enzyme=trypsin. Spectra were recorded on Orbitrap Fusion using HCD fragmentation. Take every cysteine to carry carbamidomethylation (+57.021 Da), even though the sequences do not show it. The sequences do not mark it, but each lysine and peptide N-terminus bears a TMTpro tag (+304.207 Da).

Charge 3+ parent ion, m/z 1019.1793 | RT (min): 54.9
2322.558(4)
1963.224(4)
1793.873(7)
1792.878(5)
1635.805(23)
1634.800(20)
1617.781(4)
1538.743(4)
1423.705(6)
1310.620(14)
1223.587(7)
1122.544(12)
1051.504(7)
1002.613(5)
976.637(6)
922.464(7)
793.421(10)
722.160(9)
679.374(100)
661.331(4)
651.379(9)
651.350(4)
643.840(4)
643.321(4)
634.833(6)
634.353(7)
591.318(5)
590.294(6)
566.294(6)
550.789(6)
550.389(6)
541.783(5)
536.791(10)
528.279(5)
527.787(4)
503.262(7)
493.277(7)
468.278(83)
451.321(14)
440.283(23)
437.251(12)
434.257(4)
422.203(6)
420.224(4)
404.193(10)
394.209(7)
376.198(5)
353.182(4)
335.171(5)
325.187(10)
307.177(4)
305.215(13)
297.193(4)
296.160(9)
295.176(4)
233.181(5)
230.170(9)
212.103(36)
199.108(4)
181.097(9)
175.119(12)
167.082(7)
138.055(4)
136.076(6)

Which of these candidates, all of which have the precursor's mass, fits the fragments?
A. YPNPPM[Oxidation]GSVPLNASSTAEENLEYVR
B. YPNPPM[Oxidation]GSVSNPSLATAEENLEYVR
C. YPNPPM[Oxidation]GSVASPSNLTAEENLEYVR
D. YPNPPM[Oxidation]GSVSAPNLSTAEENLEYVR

D, which is YPNPPM[Oxidation]GSVSAPNLSTAEENLEYVR.

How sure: 90%
Labelled peaks: 175.119 [y1]; 437.251 [y3]; 566.294 [y4]; 793.421 [y6]; 922.464 [y7]; 1051.504 [y8]; 1122.544 [y9]; 1223.587 [y10]; 1310.620 [y11]; 1423.705 [y12]; 1634.800 [y14]; 1792.878 [y16]; 468.278 [b1]; 679.374 [b3]; 420.224 [y3-NH3]; 1617.781 [y14-NH3]; 440.283 [a1]; 651.379 [a3]; 212.103 [internal-PN]; 325.187 [internal-PNL]; 136.076 [immonium Y]; 305.215 [whole tag]; 1635.805 [y14 iso1]; 1793.873 [y16 iso1]